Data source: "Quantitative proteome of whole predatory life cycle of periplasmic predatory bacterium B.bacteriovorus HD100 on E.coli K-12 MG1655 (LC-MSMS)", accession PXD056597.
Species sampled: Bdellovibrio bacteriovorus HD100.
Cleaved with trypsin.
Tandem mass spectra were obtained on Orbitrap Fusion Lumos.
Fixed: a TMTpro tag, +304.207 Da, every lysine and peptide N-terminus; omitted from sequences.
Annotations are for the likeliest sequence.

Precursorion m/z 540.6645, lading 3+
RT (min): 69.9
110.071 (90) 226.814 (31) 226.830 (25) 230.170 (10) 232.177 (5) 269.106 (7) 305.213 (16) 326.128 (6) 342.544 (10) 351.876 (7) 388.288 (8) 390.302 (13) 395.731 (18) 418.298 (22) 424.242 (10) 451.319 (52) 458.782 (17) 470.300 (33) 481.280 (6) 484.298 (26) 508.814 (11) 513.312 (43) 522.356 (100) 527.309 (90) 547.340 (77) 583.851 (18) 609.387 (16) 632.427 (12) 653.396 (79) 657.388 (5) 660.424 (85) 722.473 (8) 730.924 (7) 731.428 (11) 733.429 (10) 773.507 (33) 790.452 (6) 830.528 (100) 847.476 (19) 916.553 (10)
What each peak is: 451.319 = y1; 522.356 = y2; 653.396 = y3; 790.452 = y4; 395.731 = y4++; 847.476 = y5; 424.242 = y5++; 418.298 = b1; 547.340 = b2; 660.424 = b3; 773.507 = b4; 830.528 = b5; 484.298 = b6++; 390.302 = a1; 632.427 = a3; 269.106 = internal HM; 326.128 = internal GHM; 110.071 = imm H; 305.213 = whole tag
Possible sequences:
1) IELIGHMAK [0.99]
Modified residues: only the fixed ones; Molecular formula: C61[13C]14H128N14[15N]4O18S; Theoretical neutral mass: 1618.9726 Da; Mass error: -0.6 ppm; Explained intensity: 67%; Source protein: Transcriptional regulator protein Pai2 (paiB, Q6MH79); Residues: 53-61; Taxon: Bdellovibrio bacteriovorus; Residues the ladder does not order: none